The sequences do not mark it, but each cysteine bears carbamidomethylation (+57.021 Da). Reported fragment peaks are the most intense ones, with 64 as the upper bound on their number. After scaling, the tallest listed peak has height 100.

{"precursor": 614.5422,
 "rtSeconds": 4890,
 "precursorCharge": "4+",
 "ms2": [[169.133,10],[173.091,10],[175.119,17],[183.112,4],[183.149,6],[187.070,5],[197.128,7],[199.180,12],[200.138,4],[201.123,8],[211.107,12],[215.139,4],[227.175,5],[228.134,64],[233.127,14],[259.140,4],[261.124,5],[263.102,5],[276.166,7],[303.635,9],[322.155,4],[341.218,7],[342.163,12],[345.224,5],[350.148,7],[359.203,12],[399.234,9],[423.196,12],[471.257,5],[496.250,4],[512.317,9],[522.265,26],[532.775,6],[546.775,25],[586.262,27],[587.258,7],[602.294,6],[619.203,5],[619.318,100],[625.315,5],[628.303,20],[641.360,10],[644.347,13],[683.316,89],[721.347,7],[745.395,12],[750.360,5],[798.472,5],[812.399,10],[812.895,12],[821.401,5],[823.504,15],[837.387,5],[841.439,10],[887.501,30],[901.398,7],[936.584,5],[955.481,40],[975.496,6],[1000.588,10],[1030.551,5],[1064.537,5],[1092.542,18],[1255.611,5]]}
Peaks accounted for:
ion	m/z
y1	175.119
y2	276.166
y3	423.196
y4	586.262
y5	683.316
y5++	342.163
y7	901.398
b3	399.234
b4	512.317
b5	641.360
b7	841.439
b8	955.481
b9	1092.542
b9++	546.775
b10	1255.611
b10++	628.303
b11++	721.347
b13++	821.401
y2-NH3	259.140
y3-CH4SO	359.203
y4-CH4SO	522.265
y5-CH4SO	619.318
y6-CH4SO	750.360
y7-CH4SO	837.387
b13-H2O++	812.399
b13-NH3++	812.895
int LS-H2O	183.112
int LS	201.123
int PY-CO	233.127
int PY	261.124
int YW-CO	322.155
int YW	350.148
First choice: RLEIEAENHYWLSMPYM[Oxidation]TR
Confidence: 0.99
Lower-ranked matches: nothing close
Modifications: oxidation on M17
Matched intensity: 64%
Backbone bonds with an ion: 15 of 18
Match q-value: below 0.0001
Species: Homo sapiens
Order not shown by the fragments: R1-E3, A6-E7

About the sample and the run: Species listed for the study: Caenorhabditis elegans and Homo sapiens. Protease: trypsin. Precursors were fragmented using HCD; instrument: Q Exactive HF.